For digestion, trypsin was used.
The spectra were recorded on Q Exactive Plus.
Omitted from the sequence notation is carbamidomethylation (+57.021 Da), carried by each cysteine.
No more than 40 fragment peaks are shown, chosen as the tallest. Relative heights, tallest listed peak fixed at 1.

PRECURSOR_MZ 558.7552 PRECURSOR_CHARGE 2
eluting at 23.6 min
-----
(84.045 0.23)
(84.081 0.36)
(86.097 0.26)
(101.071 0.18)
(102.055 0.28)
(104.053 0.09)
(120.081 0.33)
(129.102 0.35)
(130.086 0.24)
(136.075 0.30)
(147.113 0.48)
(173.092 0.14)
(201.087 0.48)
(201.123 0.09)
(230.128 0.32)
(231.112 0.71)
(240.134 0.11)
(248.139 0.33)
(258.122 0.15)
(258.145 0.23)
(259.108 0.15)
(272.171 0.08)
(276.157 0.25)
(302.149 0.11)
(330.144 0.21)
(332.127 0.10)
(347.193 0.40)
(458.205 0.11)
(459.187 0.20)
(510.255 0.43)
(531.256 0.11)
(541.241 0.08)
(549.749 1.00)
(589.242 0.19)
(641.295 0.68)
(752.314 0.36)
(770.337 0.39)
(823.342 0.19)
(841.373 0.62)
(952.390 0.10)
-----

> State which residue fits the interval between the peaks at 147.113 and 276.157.
They sit 129.044 apart, and that matches glutamate (E) (residue mass 129.043).

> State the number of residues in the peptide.
It has 9 residues.

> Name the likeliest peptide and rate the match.
QFAEMYAEK 99%

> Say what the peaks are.
147.113 = y1, 276.157 = y2, 347.193 = y3, 510.255 = y4, 641.295 = y5, 770.337 = y6, 841.373 = y7, 129.102 = y1-H2O, 130.086 = y1-NH3, 258.145 = y2-H2O, 258.122 = b2-H2O, 259.108 = b2-NH3, 330.144 = b3-NH3, 458.205 = b4-H2O, 459.187 = b4-NH3, 589.242 = b5-H2O, 752.314 = b6-H2O, 823.342 = b7-H2O, 952.390 = b8-H2O, 101.071 = a1, 248.139 = a2, 549.749 = precursor-H2O 2+, 173.092 = internal-AE-CO, 201.087 = internal-AE, 332.127 = internal-AEM, 84.045 = Imm-E-H2O, 84.081 = Imm-K-NH3, 102.055 = Imm-E, 104.053 = Imm-M, 120.081 = Imm-F, 136.075 = Imm-Y

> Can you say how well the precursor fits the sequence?
m/z (calc) = 558.7551; error = +0.1 ppm.

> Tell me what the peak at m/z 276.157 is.
The annotation at m/z 276.157 is y2, which stands for the last 2 residues (EK), charge 1+.